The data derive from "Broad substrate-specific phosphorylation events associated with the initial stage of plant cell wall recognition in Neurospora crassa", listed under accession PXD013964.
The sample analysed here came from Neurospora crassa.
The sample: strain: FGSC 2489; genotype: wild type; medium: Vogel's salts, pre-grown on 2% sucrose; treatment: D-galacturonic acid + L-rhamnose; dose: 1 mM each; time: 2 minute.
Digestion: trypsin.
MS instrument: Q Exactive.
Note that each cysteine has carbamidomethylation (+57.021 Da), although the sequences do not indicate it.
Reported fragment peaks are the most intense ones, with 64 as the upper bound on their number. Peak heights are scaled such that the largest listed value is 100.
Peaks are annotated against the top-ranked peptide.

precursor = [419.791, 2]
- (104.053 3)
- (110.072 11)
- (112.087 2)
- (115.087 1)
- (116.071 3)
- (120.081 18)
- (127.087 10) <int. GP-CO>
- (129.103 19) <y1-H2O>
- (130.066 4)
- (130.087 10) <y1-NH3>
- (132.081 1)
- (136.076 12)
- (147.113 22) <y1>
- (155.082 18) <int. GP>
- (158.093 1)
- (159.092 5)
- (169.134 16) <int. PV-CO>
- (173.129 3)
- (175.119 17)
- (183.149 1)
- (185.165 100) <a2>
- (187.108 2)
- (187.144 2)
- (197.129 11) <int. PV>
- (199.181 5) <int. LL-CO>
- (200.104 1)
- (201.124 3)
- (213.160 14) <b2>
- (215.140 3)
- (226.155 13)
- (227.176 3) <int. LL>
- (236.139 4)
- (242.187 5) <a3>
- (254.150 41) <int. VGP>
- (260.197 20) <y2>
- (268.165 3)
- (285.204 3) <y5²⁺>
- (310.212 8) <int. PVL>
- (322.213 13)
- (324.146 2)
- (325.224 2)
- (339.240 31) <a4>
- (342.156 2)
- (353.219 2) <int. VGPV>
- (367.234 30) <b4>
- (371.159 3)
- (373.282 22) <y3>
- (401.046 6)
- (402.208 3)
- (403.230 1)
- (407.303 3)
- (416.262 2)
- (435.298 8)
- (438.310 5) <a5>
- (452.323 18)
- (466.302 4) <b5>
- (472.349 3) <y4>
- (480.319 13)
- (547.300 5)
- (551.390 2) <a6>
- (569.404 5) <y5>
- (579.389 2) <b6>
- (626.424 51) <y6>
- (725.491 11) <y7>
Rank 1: LVGPVLLK, 99%
Matched intensity: 71%; From protein: Prefoldin subunit 6 (NCU06941, Q7S0H5); Location: 59-66